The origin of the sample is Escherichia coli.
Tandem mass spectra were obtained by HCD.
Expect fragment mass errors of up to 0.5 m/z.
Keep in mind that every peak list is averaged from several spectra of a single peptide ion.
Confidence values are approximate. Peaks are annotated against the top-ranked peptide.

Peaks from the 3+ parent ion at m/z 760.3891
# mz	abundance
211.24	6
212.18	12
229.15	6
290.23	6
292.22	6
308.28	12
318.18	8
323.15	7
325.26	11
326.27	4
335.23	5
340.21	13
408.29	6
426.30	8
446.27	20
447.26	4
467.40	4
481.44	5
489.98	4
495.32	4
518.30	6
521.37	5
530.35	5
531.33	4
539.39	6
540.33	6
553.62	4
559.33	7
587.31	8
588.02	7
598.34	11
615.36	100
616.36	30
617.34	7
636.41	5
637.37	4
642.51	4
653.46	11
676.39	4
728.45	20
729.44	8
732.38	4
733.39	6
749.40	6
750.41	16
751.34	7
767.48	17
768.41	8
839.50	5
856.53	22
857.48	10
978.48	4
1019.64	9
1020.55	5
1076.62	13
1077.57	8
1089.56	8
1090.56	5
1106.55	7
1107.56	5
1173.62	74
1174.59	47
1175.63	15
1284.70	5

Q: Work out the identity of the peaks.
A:
mz,ion
518.30,y4
615.36,y5 +P
728.45,y6 +I
856.53,y7 +Q
1019.64,y8 +Y
1076.62,y9 +G
1173.62,y10 +P
587.31,y10++
211.24,b2 +PI
325.26,b3 +N
426.30,b4 +T
539.39,b5 +L
653.46,b6 +N
767.48,b7 +N
978.48,b9 +PN
1106.55,b10 +Q
598.34,y5-NH3
839.50,y7-NH3
1284.70,y11-NH3
408.29,b4-H2O
521.37,b5-H2O
636.41,b6-NH3
749.40,b7-H2O
750.41,b7-NH3
1089.56,b10-NH3
308.28,y5++ or b3-NH3
616.36,y5 isotope
729.44,y6 isotope
751.34,b7-NH3 isotope
768.41,b7 isotope
857.48,y7 isotope
1020.55,y8 isotope
1077.57,y9 isotope
1090.56,b10-NH3 isotope
1107.56,b10 isotope
1174.59,y10 isotope

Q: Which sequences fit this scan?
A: PINTLNNPNQPGYQIPSQQR (99%)

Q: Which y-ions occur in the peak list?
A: y4, y5, y6, y7, y8, y9 and y10.

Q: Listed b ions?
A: b2, b3, b4, b5, b6, b7, b9 and b10.

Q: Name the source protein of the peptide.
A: Uncharacterized protein YhhA (yhhA, P0ADX7), residues 19 to 38.

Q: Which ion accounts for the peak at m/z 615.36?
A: The ion y5 gives the peak at m/z 615.36; it corresponds to the last 5 residues (PSQQR), charge 1+.